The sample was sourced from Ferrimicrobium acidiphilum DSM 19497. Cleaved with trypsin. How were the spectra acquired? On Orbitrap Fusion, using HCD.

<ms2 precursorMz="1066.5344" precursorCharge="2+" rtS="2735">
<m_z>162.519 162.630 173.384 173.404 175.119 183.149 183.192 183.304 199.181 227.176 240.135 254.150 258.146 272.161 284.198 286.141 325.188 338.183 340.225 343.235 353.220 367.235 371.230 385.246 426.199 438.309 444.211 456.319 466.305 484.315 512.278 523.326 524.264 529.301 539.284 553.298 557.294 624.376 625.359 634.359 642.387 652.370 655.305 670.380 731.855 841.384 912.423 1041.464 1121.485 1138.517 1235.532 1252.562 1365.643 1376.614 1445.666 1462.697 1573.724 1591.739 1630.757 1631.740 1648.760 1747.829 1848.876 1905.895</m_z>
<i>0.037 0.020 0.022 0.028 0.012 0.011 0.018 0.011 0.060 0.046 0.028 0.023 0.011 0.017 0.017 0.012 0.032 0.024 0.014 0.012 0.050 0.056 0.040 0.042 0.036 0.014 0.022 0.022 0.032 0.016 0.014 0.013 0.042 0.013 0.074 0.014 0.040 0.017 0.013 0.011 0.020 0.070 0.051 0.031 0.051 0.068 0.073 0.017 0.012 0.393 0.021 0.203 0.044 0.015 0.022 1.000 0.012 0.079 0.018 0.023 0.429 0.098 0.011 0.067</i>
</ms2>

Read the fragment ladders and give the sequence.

Precursor record: m/z 1066.5344 | charge 2+ | neutral mass 2131.054 Da.

For the y series, read from the C-terminus and start from water plus a proton (19.018):
y1 175.119: +156.101 = R
y2 338.183: +163.064 = Y
y3 524.264: +186.081 = W
y4 655.305: +131.041 = M
y5 841.384: +186.079 = W
y6 912.423: +71.039 = A
y7 1041.464: +129.041 = E
y8 1138.517: +97.053 = P
y9 1252.562: +114.045 = N
y10 1365.643: +113.081 = L/I
y11 1462.697: +97.054 = P
y12 1591.739: +129.042 = E
y13 1648.760: +57.021 = G
y14 1747.829: +99.069 = V
y15 1848.876: +101.047 = T
y16 1905.895: +57.019 = G
Remainder from the last y ion to MH+: 226.17 = possibly L/I + L/I

Start at 1.007 (a proton) and follow the b series from the N-terminus:
b2 227.176: +226.169 = possibly L/I + L/I
b3 284.198: +57.022 = G
b4 385.246: +101.048 = T
b5 484.315: +99.069 = V
b(n) 670.380: +186.065 = tentatively W, or A + D, or E + G, order unknown

Reading, N- to C-terminus: [226.169]GTVGEPLNPEAWMWYR (unresolved stretches are given as masses). Mass does not tell L from I, so L stands for either.

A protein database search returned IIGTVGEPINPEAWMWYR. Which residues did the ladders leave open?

226.169 Da is II, whose residues add up to 226.168.
Peptide mass: 2131.056 Da (calculated).

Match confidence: high, 99%
Annotated peaks: y1 175.119, a2 199.181, b2 227.176, int. GTV-H2O 240.135, int. IGT-H2O 254.150, int. GTV 258.146, int. IGT 272.161, b3 284.198, int. VGE 286.141, int. PIN 325.188, y2 338.183, b4-H2O 367.235, int. IGTV 371.230, b4 385.246, a5 456.319, b5-H2O 466.305, b5 484.315, b6-H2O 523.326, y3 524.264, a7 642.387, b7-H2O 652.370, y4 655.305, b7 670.380, y11++ 731.855, y5 841.384, y6 912.423, y7 1041.464, y8-NH3 1121.485, y8 1138.517, y9-NH3 1235.532, y9 1252.562, y10 1365.643, y11-NH3 1445.666, y11 1462.697, y12-H2O 1573.724, y12 1591.739, y13-H2O 1630.757, y13-NH3 1631.740, y13 1648.760, y14 1747.829, y15 1848.876, y16 1905.895